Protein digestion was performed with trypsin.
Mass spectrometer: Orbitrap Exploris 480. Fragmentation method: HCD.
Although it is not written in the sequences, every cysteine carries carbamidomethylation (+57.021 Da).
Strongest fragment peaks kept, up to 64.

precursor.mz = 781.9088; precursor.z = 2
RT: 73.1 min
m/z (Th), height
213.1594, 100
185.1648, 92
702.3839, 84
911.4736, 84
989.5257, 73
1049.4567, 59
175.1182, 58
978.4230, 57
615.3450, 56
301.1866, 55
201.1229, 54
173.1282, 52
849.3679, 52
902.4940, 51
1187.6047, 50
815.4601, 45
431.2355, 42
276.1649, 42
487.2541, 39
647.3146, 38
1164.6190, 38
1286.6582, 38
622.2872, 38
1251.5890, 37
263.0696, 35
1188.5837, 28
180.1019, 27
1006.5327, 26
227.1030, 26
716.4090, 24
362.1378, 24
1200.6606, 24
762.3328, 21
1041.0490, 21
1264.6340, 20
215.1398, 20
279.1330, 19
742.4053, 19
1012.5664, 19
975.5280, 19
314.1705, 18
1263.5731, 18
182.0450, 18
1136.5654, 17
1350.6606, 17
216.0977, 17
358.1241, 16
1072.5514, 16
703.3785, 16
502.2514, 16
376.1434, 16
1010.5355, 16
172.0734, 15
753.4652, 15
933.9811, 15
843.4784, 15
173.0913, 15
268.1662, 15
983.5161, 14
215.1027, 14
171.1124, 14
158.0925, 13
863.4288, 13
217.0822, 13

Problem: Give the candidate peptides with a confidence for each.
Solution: {"IVVDM[+15.9949]SSISPIETR": "99%"}

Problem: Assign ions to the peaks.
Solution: 213.16 -> b2, 185.16 -> a2, 702.38 -> y6, 989.53 -> y9, 175.12 -> y1, 615.35 -> y5, 902.49 -> y8, 815.46 -> y7, 276.16 -> y2, 1286.66 -> y12-64, 1251.59 -> y11, 362.14 -> int(VDM[+15.9949]), 314.17 -> int(VVD), 1136.57 -> y10, 1350.66 -> y12, 158.09 -> y1-17
Apparently also in the isolation window: VLQHFTGQVATLAESDTDAQGR, 3+, precursor 782.06. Ions: 431.24 -> y4, 647.31 -> y6, 762.33 -> y7, 849.37 -> y8, 911.47 -> b8, 1010.54 -> b9, 1263.57 -> y12